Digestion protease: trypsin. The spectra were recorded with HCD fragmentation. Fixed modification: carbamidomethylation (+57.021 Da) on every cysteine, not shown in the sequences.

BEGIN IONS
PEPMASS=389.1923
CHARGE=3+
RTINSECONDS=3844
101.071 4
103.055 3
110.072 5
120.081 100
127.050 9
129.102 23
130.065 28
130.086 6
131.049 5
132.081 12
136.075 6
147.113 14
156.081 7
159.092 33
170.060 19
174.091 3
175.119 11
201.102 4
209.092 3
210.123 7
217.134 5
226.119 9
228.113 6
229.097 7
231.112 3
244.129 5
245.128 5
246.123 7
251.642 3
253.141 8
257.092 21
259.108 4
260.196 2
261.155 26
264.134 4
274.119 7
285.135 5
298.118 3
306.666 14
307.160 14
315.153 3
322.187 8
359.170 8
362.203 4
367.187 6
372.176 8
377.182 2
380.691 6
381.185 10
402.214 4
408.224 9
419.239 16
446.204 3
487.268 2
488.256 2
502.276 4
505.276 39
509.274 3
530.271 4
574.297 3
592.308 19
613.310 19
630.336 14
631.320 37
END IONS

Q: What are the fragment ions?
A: 120.081 (Imm-F), 261.155 (y2), 129.102 (y1-18), 147.113 (y1), 229.097 (b4^2), 130.086 (y1-17), 110.072 (Imm-H), 244.129 (y2-17), 362.203 (y3), 509.274 (y4), 488.256 (y8-18^2)

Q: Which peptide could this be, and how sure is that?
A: GDFHSIFTNK - almost certain, 99%

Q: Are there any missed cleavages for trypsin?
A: Missed cleavages: none.

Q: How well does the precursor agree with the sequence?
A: From the calculated m/z, 389.1927, an error of -1.1 ppm follows.

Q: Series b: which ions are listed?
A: b4.

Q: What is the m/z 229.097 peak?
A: That's b4^2 at m/z 229.097, in other words the first 4 residues (GDFH), charge 2+.